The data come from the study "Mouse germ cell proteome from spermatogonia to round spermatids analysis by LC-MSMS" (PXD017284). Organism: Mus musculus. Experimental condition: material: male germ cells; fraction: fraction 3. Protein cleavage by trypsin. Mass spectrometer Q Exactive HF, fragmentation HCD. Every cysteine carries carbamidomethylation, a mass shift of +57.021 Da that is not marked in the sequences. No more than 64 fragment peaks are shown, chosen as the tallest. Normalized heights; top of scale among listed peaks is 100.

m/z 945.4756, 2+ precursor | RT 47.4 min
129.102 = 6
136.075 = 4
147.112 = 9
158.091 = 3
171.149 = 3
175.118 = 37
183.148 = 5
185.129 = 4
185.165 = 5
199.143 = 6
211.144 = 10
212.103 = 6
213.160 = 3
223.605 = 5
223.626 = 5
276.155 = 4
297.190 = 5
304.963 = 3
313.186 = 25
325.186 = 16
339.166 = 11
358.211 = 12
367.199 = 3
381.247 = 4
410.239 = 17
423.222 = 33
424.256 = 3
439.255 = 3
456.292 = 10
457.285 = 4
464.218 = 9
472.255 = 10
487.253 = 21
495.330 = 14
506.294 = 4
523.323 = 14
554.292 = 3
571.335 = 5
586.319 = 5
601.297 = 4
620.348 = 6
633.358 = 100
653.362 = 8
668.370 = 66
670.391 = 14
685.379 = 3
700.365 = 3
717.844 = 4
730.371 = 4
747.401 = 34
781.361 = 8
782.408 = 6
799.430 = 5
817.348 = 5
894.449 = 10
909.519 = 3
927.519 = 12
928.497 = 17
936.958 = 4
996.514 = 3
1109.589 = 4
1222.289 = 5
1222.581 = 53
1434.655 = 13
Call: VLSRPN(deam)AQELPSMYQR, likely
Neutral mass: 1888.937 Da
Marked peaks:
136.08  imm. Y
158.09  y1-NH3
175.12  y1
185.17  a2
213.16  b2
456.29  b4
668.37  b6
717.84  y12++
781.36  y6
894.45  y7
936.96  precursor-NH3++
996.51  b9
1109.59  b10
1222.58  y10
1434.66  y12